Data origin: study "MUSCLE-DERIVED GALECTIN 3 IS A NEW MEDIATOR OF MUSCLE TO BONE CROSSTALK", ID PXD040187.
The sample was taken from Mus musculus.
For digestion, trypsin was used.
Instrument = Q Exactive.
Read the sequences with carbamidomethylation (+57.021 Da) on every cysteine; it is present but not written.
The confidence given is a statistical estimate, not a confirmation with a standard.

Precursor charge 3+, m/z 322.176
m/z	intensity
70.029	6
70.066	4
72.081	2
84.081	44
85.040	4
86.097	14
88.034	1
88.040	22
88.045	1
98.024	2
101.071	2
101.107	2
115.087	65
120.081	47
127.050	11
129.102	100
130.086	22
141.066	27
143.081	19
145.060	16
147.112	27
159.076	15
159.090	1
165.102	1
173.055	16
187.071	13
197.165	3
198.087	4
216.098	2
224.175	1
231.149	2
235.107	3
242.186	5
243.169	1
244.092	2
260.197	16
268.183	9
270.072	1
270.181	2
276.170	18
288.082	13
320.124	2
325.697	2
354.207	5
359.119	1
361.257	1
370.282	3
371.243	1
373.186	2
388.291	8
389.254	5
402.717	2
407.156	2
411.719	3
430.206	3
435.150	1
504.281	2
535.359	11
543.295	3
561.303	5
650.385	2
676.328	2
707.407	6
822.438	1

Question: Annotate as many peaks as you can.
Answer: 147.112 = y(1) +K, 260.197 = y(2) +I, 388.291 = y(3) +K, 535.359 = y(4) +F, 268.183 = y(4) 2+, 650.385 = y(5) +D, 325.697 = y(5) 2+, 707.407 = y(6) +G, 354.207 = y(6) 2+, 822.438 = y(7) +D, 411.719 = y(7) 2+, 143.081 = b(2) +AA, 129.102 = y(1)-H2O, 130.086 = y(1)-NH3, 242.186 = y(2)-H2O, 243.169 = y(2)-NH3, 370.282 = y(3)-H2O, 402.717 = y(7)-H2O 2+, 115.087 = a(2), 145.060 = int DG-CO, 159.076 = int AD-CO, 173.055 = int DG, 187.071 = int AD, 244.092 = int ADG, 276.170 = int FK, 288.082 = int DGD, 320.124 = int GDF, 359.119 = int ADGD, 389.254 = int FKI, 435.150 = int DGDF, 504.281 = int DFKI, 84.081 = imm(K-NH3), 86.097 = imm(L/I), 88.040 = imm(D), 101.107 = imm(K), 120.081 = imm(F)

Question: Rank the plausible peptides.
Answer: AADGDFKIK (prob. 99%)

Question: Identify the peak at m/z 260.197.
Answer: m/z: 260.197 | Ion: y(2) | Description: the last 2 residues (IK), charge 1+

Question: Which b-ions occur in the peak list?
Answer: b2.

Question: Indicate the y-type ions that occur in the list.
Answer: y1, y2, y3, y4, y5, y6 and y7.